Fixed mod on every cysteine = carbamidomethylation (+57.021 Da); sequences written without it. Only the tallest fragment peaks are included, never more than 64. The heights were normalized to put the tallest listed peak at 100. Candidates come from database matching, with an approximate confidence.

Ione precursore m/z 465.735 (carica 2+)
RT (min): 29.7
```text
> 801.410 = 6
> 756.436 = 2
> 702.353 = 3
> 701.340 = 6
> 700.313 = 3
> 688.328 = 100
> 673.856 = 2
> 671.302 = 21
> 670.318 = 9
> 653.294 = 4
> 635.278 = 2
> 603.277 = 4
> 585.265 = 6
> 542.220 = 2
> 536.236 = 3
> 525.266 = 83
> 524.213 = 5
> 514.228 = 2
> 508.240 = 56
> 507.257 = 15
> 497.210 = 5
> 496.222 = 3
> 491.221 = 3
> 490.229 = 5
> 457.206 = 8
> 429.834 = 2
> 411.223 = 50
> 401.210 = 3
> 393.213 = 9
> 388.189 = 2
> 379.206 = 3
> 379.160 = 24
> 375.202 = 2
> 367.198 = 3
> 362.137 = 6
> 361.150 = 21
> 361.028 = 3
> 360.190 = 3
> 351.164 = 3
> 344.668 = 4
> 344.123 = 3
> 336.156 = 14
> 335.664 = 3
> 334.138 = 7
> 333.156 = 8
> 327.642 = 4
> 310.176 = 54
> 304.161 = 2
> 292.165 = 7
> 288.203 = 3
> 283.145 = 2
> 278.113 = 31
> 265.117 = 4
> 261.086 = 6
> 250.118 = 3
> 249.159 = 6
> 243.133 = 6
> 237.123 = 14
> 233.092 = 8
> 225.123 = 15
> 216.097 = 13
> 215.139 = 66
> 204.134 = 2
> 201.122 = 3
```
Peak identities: 310.176 y2 +YK, 411.223 y3 +T, 525.266 y4 +N, 688.328 y5 +Y, 344.668 y5(2+), 801.410 y6 +L, 401.210 y6(2+), 243.133 b2 +EL, 292.165 y2-18, 393.213 y3-18, 507.257 y4-18, 508.240 y4-17, 670.318 y5-18, 671.302 y5-17, 335.664 y5-18(2+), 336.156 y5-17(2+), 225.123 b2-18, 388.189 b3-18, 603.277 b5-18, 215.139 a2, 216.097 internal-NT, 237.123 internal-TY-28, 250.118 internal-YN-28, 265.117 internal-TY, 278.113 internal-YN, 361.150 internal-YNT-18, 379.160 internal-YNT, 542.220 internal-YNTY
Proposed peptide: ELYNTYK (confidence 0.65) or EIYNTYK (confidence 0.30)
The sequence fits with Ile and with Leu.

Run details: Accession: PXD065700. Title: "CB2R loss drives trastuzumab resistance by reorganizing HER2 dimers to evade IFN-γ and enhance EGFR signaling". Source organism: Homo sapiens. HEK293T cells stably expressing HER2, HA-tagged CB2R, or both, and wild-type cells, were used in co-immunoprecipitation proteomics to find proteins that interact with each receptor alone or with the HER2-CB2R heterodimer. The work belongs to a study of how CB2R loss drives trastuzumab resistance in HER2+ breast cancer. Recorded for this sample: strain: HEK293T; material: cells; genotype: wild type. The proteins were cleaved with trypsin. Instrument = Q Exactive; fragmentation = HCD.